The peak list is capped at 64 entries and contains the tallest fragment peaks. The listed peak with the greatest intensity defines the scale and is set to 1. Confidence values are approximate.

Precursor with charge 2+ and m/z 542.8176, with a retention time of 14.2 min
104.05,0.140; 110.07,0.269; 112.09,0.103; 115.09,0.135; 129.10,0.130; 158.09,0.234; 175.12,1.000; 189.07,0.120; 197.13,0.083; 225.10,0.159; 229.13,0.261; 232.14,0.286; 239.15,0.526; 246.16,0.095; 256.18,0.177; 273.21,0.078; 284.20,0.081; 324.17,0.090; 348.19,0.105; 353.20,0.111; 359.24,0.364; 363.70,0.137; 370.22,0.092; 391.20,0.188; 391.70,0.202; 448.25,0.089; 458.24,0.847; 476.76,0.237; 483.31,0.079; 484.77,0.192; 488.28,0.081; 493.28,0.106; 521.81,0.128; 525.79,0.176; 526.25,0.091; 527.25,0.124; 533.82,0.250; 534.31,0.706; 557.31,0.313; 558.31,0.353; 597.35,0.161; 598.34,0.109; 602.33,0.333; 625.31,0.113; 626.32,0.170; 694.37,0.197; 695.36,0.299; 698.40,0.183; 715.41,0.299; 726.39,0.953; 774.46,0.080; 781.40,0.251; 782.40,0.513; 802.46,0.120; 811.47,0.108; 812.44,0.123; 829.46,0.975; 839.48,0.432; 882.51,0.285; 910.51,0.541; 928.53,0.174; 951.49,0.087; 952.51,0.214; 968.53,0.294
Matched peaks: imm(R-NH3) at 112.09, y1-NH3 at 158.09, y1 at 175.12, y2-NH3 at 229.13, b2-NH3 at 239.15, y2 at 246.16, b2 at 256.18, b3-NH3 at 353.20, y3 at 359.24, b6++ at 363.70, b3 at 370.22, b4 at 483.31, y8-NH3++ at 484.77, y4 at 488.28, y8++ at 493.28, parent-H2O++ at 533.82, parent-NH3++ at 534.31, b5 at 597.35, y5 at 602.33, a6 at 698.40, y6 at 715.41, b6 at 726.39, y7 at 829.46, b7 at 839.48, b8 at 910.51, y8-NH3 at 968.53
Hits:
1. VRNLNEIAR	0.99
Mods: none
Elemental formula: C45H81N17O14
Calculated monoisotopic mass: 1083.6149 Da
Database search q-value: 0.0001
Likely interfering peptide: MGISHVPEGR (2+), giving b2 at 189.07, y2 at 232.14, y4 at 458.24, b5 at 526.25, y5 at 557.31, b6 at 625.31, y6 at 694.37, y7 at 781.40

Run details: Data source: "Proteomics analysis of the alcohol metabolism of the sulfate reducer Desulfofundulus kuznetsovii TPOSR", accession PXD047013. organism=Desulfofundulus sp. TPOSR. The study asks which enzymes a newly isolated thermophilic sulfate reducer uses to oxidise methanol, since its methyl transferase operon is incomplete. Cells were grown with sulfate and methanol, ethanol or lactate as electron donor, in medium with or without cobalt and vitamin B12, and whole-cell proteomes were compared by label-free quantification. Recorded for this sample: strain: TPOSR (DSM 110707); genome: GCF_011393055.1; material: cells; treatment: lactate (20 mM) as electron donor; time: mid-exponential phase. Enzyme used for proteolysis: trypsin. Acquisition details: instrument Orbitrap Exploris 480, fragmentation HCD.